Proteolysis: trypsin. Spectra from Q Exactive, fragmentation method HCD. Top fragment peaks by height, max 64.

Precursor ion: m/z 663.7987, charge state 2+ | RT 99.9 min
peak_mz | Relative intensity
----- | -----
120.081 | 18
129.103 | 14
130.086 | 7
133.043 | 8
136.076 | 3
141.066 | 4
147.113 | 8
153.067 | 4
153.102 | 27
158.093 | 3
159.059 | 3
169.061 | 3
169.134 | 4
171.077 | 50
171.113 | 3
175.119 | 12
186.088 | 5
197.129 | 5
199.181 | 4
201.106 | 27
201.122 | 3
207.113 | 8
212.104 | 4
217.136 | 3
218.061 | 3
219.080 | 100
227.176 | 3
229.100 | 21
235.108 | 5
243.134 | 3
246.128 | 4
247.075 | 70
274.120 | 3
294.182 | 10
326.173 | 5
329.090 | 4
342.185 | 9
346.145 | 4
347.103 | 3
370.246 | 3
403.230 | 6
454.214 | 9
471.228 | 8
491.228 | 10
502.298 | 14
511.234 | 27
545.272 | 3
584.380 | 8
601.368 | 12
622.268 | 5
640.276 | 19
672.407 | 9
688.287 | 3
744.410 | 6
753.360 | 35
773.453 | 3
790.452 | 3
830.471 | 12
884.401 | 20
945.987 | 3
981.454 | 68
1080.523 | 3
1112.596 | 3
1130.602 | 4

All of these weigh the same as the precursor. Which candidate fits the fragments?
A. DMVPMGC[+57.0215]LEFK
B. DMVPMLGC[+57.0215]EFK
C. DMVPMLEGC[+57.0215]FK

Pick C, DMVPMLEGC[+57.0215]FK. Matched b and y fragment ions: 9 for A, 10 for B and 12 for C.

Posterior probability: 99%
Assigned peaks:
immonium F 120.08
y1-H2O 129.10
y1-NH3 130.09
immonium C(cam) 133.04
y1 147.11
int. VP-CO 169.13
int. VP 197.13
int. PM-CO 201.11
int. GC[+57.0215] 218.06
a2 219.08
int. PM 229.10
int. LE 243.13
b2 247.08
y2 294.18
int. EGC[+57.0215]-H2O 329.09
int. PML 342.19
b3 346.15
int. EGC[+57.0215] 347.10
y3 454.21
int. PMLE 471.23
y8 2+ 491.23
y4 511.23
y5-H2O 622.27
y5 640.28
y6 753.36
y7 884.40
y8 981.45
y9 1080.52
Probably co-isolated: KGLATLC[+57.0215]IGGGQGTAVVVER, 3+, precursor 662.70. Ions: y1 175.12, b4 370.25, y3 403.23, y4 502.30, b6 584.38, y5 601.37, y6 672.41, b7 744.41, y7 773.45, y8 830.47